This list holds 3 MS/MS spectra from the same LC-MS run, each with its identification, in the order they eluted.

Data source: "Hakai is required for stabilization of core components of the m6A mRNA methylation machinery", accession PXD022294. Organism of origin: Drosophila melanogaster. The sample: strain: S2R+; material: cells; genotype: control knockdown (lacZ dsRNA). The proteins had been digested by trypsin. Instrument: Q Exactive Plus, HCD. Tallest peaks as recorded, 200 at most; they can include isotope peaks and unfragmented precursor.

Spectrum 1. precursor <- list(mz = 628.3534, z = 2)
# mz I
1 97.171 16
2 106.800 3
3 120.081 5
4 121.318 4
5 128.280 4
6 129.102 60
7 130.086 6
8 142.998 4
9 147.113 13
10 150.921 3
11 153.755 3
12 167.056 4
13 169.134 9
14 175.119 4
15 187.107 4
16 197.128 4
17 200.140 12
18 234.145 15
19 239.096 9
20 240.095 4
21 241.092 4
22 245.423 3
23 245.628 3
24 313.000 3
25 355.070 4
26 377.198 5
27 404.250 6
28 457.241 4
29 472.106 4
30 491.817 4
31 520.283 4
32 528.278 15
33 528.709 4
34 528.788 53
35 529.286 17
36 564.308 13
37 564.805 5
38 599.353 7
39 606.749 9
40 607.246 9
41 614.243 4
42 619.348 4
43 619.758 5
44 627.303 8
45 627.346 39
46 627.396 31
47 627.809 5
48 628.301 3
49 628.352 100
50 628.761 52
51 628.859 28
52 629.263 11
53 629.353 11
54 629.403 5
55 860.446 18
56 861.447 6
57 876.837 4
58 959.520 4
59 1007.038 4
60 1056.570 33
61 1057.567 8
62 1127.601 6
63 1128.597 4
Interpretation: KAPVNENVGISK
Probability: 0.99
Next best: none
Annotation: y1-H2O 129.102 | y1-NH3 130.086 | y1 147.113 | int(PV-CO) 169.134 | int(PV) 197.128 | b2 200.140 | y2 234.145 | b7++ 377.198 | y4 404.250 | y10++ 528.788 | y10++ isotope 529.286 | y11++ 564.308 | y11++ isotope 564.805 | y6-H2O 599.353 | precursor-H2O++ 619.348 | precursor++ 628.352 | precursor++ isotope 628.859 | y8 860.446 | y8 isotope 861.447 | y9 959.520 | y10 1056.570 | y10 isotope 1057.567 | y11 1127.601 | y11 isotope 1128.597

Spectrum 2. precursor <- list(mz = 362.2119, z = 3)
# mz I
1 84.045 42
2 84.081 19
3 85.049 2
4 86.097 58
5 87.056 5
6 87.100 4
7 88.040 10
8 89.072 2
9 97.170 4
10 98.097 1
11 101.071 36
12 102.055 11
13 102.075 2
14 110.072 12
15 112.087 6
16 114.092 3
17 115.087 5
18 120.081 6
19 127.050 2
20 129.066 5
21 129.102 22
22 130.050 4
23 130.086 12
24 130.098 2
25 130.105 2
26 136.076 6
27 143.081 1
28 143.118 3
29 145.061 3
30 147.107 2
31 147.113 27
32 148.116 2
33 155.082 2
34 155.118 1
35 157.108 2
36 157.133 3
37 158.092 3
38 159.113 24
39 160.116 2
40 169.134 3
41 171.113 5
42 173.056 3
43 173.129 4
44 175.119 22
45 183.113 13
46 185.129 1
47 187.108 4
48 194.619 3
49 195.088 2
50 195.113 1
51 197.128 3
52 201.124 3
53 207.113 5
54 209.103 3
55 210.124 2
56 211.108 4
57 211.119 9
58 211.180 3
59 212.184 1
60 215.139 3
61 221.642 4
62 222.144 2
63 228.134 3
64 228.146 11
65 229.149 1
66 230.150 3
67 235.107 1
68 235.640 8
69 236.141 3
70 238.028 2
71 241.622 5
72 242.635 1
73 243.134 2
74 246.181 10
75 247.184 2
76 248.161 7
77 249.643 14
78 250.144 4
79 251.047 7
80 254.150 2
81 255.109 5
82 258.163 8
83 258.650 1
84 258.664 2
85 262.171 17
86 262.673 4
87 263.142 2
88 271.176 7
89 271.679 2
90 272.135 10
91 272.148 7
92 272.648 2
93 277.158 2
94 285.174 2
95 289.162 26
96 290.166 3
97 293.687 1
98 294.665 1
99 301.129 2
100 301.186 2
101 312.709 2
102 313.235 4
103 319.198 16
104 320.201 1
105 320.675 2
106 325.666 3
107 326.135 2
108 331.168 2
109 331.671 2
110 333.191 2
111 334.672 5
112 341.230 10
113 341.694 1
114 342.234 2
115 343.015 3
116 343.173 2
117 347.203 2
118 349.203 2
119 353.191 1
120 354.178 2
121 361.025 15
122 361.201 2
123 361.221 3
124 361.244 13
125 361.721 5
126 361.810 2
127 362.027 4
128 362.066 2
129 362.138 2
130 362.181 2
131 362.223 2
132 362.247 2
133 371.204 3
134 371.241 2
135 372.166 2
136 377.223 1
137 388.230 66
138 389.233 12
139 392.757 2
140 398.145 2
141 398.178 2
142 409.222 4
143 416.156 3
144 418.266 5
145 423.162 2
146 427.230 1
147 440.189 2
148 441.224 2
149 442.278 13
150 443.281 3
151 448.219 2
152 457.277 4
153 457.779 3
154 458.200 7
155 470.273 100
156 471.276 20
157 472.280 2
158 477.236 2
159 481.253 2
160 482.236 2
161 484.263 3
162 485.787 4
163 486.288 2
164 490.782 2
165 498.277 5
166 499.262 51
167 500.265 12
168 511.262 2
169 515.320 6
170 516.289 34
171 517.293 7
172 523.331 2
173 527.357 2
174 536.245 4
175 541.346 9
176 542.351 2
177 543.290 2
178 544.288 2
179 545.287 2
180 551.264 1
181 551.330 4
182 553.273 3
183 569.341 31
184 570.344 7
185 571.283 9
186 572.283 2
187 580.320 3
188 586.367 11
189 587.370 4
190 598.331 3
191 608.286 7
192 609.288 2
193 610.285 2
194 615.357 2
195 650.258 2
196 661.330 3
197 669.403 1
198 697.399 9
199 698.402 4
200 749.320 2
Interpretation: ARLEVQVNR
Probability: 0.99
Next best: none
Annotation: imm(E-H2O) 84.045 | imm(E-H2O) isotope 85.049 | imm(L/I) 86.097 | imm(N) 87.056 | imm(L/I) isotope 87.100 | imm(Q) 101.071 | imm(E) 102.055 | imm(Q) isotope 102.075 | imm(R-NH3) 112.087 | y1-H2O 157.108 | y1-NH3 158.092 | y1 175.119 | y3++ 194.619 | b2-NH3 211.119 | int(LE-CO) 215.139 | int(VQ) 228.134 | b2 228.146 | b2 isotope 229.149 | b4++ 235.640 | b4++ isotope 236.141 | int(LE) 243.134 | y4++ 258.650 | y2-NH3 272.135 | b5++ 285.174 | y2 289.162 | y2 isotope 290.166 | a3 313.235 | b3 341.230 | b3 isotope 342.234 | b6++ 349.203 | y3-NH3 371.204 | y3 388.230 | y3 isotope 389.233 | a4 442.278 | a4 isotope 443.281 | b4 470.273 | b4 isotope 471.276 | b4 2nd isotope 472.280 | y4-H2O 498.277 | y4-NH3 499.262 | y4-NH3 isotope 500.265 | y4 516.289 | y4 isotope 517.293 | a5 541.346 | a5 isotope 542.351 | b5-H2O 551.330 | b5 569.341 | b5 isotope 570.344 | y5-NH3 598.331 | y5 615.357 | a6 669.403 | b6 697.399 | b6 isotope 698.402
Likely also present: DGERLPVATK (3+, m/z 362.54): y1 147.113 | b2 173.056 | y2 248.161 | y3 319.198 | y4 418.266 | b4 458.200 | y5 515.320 | b5 571.283

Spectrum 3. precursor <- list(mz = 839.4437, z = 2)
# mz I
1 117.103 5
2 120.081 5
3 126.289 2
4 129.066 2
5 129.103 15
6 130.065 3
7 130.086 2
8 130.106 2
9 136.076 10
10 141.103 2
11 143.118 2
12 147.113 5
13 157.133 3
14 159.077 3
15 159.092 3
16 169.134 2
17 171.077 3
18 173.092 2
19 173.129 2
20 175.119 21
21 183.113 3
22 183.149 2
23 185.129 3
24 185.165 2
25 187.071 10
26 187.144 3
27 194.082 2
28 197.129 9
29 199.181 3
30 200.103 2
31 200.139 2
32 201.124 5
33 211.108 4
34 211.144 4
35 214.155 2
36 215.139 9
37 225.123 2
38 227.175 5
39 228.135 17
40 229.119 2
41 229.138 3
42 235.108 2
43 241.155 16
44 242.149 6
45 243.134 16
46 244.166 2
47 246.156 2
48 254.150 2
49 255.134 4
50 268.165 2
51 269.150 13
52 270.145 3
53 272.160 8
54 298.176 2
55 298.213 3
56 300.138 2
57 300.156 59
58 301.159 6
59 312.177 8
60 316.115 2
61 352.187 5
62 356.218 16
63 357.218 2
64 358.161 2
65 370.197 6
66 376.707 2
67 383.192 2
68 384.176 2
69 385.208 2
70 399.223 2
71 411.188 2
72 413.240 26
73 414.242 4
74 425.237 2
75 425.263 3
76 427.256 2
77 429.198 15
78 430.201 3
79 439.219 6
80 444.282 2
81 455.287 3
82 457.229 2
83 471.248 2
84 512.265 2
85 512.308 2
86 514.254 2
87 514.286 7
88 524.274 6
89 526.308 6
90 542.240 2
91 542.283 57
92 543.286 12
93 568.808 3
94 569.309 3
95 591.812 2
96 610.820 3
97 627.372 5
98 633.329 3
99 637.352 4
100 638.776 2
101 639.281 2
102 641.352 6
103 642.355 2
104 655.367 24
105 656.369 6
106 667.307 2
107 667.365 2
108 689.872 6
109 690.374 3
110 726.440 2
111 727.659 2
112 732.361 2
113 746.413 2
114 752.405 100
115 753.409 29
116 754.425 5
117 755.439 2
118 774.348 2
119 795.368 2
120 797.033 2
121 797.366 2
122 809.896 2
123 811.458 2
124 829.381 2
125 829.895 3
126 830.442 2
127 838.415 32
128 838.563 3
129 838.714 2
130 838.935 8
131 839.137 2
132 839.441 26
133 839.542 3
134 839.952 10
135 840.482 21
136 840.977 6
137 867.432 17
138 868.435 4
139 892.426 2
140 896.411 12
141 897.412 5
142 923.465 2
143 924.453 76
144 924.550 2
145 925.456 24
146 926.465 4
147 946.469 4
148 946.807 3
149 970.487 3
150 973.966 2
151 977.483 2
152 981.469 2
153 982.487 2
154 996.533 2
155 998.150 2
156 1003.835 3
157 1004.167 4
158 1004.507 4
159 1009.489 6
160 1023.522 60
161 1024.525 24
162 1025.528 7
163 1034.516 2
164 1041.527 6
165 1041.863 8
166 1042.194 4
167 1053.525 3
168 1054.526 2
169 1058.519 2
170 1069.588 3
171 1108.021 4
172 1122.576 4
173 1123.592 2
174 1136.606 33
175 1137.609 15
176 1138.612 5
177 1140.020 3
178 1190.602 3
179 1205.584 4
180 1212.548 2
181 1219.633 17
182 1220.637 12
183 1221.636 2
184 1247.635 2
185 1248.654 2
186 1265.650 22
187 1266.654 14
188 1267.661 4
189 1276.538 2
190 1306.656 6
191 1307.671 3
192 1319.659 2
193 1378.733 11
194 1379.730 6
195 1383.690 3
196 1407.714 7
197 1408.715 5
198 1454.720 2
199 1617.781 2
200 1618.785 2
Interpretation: DAILEIVGDPETLHR
Probability: 0.99
Next best: none
Annotation: int(AI-CO) 157.133 | a2 159.077 | y1 175.119 | int(AI) 185.129 | b2 187.071 | int(TL-CO) 187.144 | int(TL-H2O) 197.129 | int(IL-CO) 199.181 | int(TL) 215.139 | int(LE-H2O) 225.123 | int(IL) 227.175 | int(LE) 243.134 | a3 272.160 | int(AIL) 298.213 | b3 300.156 | b3 isotope 301.159 | y2 312.177 | int(ILE) 356.218 | int(ILE) isotope 357.218 | int(IVGD) 385.208 | int(EIVG) 399.223 | b4 413.240 | b4 isotope 414.242 | y3 425.263 | int(AILE) 427.256 | int(LEIV) 455.287 | y9++ 512.265 | a5 514.286 | b5-H2O 524.274 | y4 526.308 | b5 542.283 | b5 isotope 543.286 | y10++ 568.808 | y10++ isotope 569.309 | a6 627.372 | y11++ 633.329 | b6-H2O 637.352 | b6 655.367 | b6 isotope 656.369 | y12++ 689.872 | y12++ isotope 690.374 | y13++ 746.413 | y6 752.405 | y6 isotope 753.409 | b8 811.458 | precursor-H2O++ 830.442 | precursor++ 839.441 | y7 867.432 | y7 isotope 868.435 | y8 924.453 | y8 isotope 925.456 | y8 2nd isotope 926.465 | y10 1136.606 | y10 isotope 1137.609 | y10 2nd isotope 1138.612 | y11-H2O 1247.635 | y11 1265.650 | y11 isotope 1266.654 | y11 2nd isotope 1267.661 | y12 1378.733 | y12 isotope 1379.730